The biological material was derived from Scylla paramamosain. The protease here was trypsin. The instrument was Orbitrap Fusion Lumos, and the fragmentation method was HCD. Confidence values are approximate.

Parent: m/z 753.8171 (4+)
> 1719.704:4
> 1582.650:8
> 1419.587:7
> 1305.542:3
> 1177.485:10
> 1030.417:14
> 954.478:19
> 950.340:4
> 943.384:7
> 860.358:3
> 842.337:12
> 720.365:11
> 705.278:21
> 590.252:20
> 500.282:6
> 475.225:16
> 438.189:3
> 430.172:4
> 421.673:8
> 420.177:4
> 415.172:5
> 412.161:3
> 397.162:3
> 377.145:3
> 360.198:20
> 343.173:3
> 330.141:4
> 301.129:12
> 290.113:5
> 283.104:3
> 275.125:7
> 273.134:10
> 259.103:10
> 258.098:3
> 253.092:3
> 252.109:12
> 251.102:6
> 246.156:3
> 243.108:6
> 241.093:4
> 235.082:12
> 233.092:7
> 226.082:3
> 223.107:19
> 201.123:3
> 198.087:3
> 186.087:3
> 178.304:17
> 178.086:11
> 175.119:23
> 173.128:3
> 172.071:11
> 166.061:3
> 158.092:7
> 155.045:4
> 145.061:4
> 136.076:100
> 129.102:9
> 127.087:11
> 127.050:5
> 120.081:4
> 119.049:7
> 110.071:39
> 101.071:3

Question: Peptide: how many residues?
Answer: 26 residues.

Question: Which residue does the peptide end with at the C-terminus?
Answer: R, that is, arginine.

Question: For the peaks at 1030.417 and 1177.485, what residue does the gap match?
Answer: That is a gap of 147.068, so it matches phenylalanine (F) (residue mass 147.068).

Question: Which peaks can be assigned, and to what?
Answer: Q immonium at 101.071 | H immonium at 110.071 | F immonium at 120.081 | SG-H2O internal at 127.050 | Y immonium at 136.076 | SG internal at 145.061 | y1-NH3 at 158.092 | GN internal at 172.071 | SL-CO internal at 173.128 | y1 at 175.119 | NA internal at 186.087 | SL internal at 201.123 | a2 at 223.107 | b2-H2O at 233.092 | SGN-H2O internal at 241.093 | NQ internal at 243.108 | y2 at 246.156 | b2 at 251.102 | HD internal at 253.092 | SGN internal at 259.103 | YH-CO internal at 273.134 | HH internal at 275.125 | b3-H2O at 290.113 | YH internal at 301.129 | SGNA internal at 330.141 | y3-NH3 at 343.173 | y3 at 360.198 | EYH-H2O internal at 412.161 | HYN internal at 415.172 | y7++ at 421.673 | EYH internal at 430.172 | YHH internal at 438.189 | y4 at 475.225 | y5 at 590.252 | y6 at 705.278 | y7 at 842.337 | y14++ at 860.358 | y8 at 943.384 | y9 at 1030.417 | y10 at 1177.485 | y11 at 1305.542 | y12 at 1419.587 | y13 at 1582.650 | y14 at 1719.704

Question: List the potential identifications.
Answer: YSGNAGNSLEYHHYNQFSTHDDDNAR
Confidence in the match: firm, 99%
Competing matches: nothing close

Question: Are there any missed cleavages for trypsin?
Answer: No missed sites.

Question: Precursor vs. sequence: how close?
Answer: Computed m/z 753.8187, giving -2.1 ppm error.